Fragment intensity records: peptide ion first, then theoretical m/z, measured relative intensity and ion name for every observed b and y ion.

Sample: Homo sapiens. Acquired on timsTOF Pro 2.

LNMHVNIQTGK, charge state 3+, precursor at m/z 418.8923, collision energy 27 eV
pk 305.182 546 = y3
pk 448.751 1000 = y8²⁺
pk 514.271 746 = y9²⁺
pk 546.325 415 = y5
pk 571.293 646 = y10²⁺
pk 595.302 615 = b5
pk 660.367 469 = y6
pk 709.345 385 = b6
pk 759.436 392 = y7
pk 822.429 323 = b7
pk 896.495 400 = y8

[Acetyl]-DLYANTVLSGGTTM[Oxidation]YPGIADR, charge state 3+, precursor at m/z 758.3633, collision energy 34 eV
pk 505.229 887 = b4
pk 531.289 1000 = y5
pk 599.282 965 = y11²⁺
pk 628.341 574 = y6
pk 777.385 400 = y15²⁺
pk 791.405 783 = y7
pk 920.449 843 = y18²⁺

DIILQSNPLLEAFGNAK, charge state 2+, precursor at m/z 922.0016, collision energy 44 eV
pk 218.150 734 = y2
pk 229.118 511 = b2
pk 342.202 766 = b3
pk 389.214 1000 = y4
pk 455.286 734 = b4
pk 536.283 435 = y5
pk 583.345 967 = b5
pk 607.320 870 = y6
pk 670.377 71 = b6
pk 736.362 60 = y7
pk 784.420 538 = b7
pk 849.446 179 = y8
pk 881.473 332 = b8
pk 962.531 288 = y9
pk 1059.583 266 = y10
pk 1173.626 533 = y11
pk 1260.658 402 = y12
pk 1307.721 332 = b12
pk 1388.717 380 = y13
pk 1501.801 125 = y14
pk 1696.891 207 = b16

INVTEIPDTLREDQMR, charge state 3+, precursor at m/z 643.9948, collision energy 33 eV
pk 228.134 665 = b2
pk 327.203 504 = b3
pk 428.250 406 = b4
pk 434.218 393 = y3
pk 474.240 549 = y7²⁺
pk 524.764 330 = y8²⁺
pk 557.293 223 = b5
pk 630.804 723 = y10²⁺
pk 670.377 85 = b6
pk 678.288 379 = y5
pk 687.346 447 = y11²⁺
pk 751.867 491 = y12²⁺
pk 802.391 1000 = y13²⁺
pk 851.925 799 = y14²⁺
pk 908.947 500 = y15²⁺

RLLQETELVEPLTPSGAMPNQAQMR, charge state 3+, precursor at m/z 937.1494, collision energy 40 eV
pk 422.708 415 = y7²⁺
pk 492.280 271 = b8²⁺
pk 505.255 252 = y4
pk 511.335 245 = b4
pk 541.814 268 = b9²⁺
pk 552.258 320 = y10²⁺
pk 606.335 327 = b10²⁺
pk 640.378 196 = b5
pk 644.300 1000 = y12²⁺
pk 654.862 389 = b11²⁺
pk 694.824 376 = y13²⁺
pk 711.404 297 = b12²⁺
pk 747.357 121 = y6
pk 761.927 523 = b13²⁺
pk 799.893 402 = y15²⁺
pk 844.409 637 = y7
pk 853.970 127 = b15²⁺
pk 864.414 281 = y16²⁺
pk 870.468 108 = b7
pk 917.999 274 = b17²⁺
pk 975.450 408 = y8
pk 983.519 294 = b18²⁺
pk 983.552 471 = b8
pk 1046.487 216 = y9
pk 1082.620 418 = b9
pk 1089.067 203 = b20²⁺
pk 1103.508 206 = y10
pk 1190.541 183 = y11
pk 1211.663 101 = b10
pk 1287.593 163 = y12
pk 1388.641 101 = y13
pk 1421.800 88 = b12
pk 1522.848 252 = b13

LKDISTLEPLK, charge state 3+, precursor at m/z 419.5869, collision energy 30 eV
pk 260.197 595 = y2
pk 357.213 390 = b3
pk 357.250 344 = y3
pk 486.292 1000 = y4
pk 572.335 539 = y10²⁺
pk 599.376 528 = y5
pk 658.377 292 = b6
pk 700.424 395 = y6
pk 900.540 251 = y8
pk 1015.567 400 = y9

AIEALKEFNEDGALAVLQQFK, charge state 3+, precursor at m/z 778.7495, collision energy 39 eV
pk 314.171 292 = b3
pk 385.208 224 = b4
pk 550.298 265 = y4
pk 573.295 286 = b10²⁺
pk 626.387 280 = b6
pk 630.809 224 = b11²⁺
pk 659.320 345 = b12²⁺
pk 663.382 310 = y5
pk 694.838 330 = b13²⁺
pk 751.380 168 = b14²⁺
pk 755.430 139 = b7
pk 762.451 1000 = y6
pk 786.899 342 = b15²⁺
pk 833.488 649 = y7
pk 836.433 121 = b16²⁺
pk 902.498 103 = b8
pk 946.572 283 = y8
pk 975.520 212 = y17²⁺
pk 1011.039 171 = y18²⁺
pk 1016.541 248 = b9
pk 1017.609 136 = y9
pk 1074.631 177 = y10
pk 1075.560 248 = y19²⁺
pk 1145.584 56 = b10
pk 1189.658 209 = y11
pk 1260.611 180 = b11
pk 1317.632 162 = b12
pk 1318.700 86 = y12
pk 1388.669 224 = b13
pk 1432.743 147 = y13
pk 1501.753 156 = b14

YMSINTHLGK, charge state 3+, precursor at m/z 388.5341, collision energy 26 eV
pk 317.218 403 = y3
pk 335.188 660 = y6²⁺
pk 435.246 698 = y8²⁺
pk 454.277 1000 = y4
pk 500.766 880 = y9²⁺
pk 555.325 264 = y5
pk 669.368 780 = y6
pk 710.318 579 = b6
pk 782.452 478 = y7
pk 869.484 503 = y8

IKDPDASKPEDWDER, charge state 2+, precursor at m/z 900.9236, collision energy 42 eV
pk 304.162 623 = y2
pk 357.213 1000 = b3
pk 605.268 561 = y4
pk 640.330 755 = b6
pk 727.362 398 = b7
pk 855.457 816 = b8
pk 946.390 500 = y7
pk 1196.579 653 = b11
pk 1444.634 112 = y12

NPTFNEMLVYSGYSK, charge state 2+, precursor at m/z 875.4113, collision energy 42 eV
pk 313.151 532 = b3
pk 397.208 685 = y3
pk 454.230 703 = y4
pk 541.262 883 = y5
pk 574.262 622 = b5
pk 703.305 1000 = b6
pk 704.325 559 = y6
pk 803.393 369 = y7
pk 834.345 667 = b7
pk 916.477 450 = y8
pk 1046.498 459 = b9
pk 1047.518 631 = y9
pk 1176.561 784 = y10
pk 1209.561 81 = b10
pk 1437.672 496 = y12

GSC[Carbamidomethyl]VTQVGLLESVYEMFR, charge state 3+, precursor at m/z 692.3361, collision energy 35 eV
pk 582.270 1000 = y4
pk 745.334 912 = y5
pk 931.434 650 = y7
pk 1343.666 500 = y11

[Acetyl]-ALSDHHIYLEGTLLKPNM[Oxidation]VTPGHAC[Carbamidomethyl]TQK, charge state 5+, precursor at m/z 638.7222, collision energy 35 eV
pk 372.677 1000 = y6²⁺
pk 376.219 183 = y3
pk 449.714 958 = y8²⁺
pk 500.237 197 = y9²⁺
pk 536.250 404 = y4
pk 607.287 408 = y5
pk 611.299 436 = b10²⁺
pk 623.289 408 = y11²⁺
pk 690.333 500 = b12²⁺
pk 744.346 216 = y6
pk 801.367 316 = y7
pk 867.465 307 = b15²⁺
pk 898.420 330 = y8
pk 985.003 431 = y18²⁺
pk 999.468 816 = y9
pk 1046.530 229 = b18²⁺
pk 1098.536 917 = y10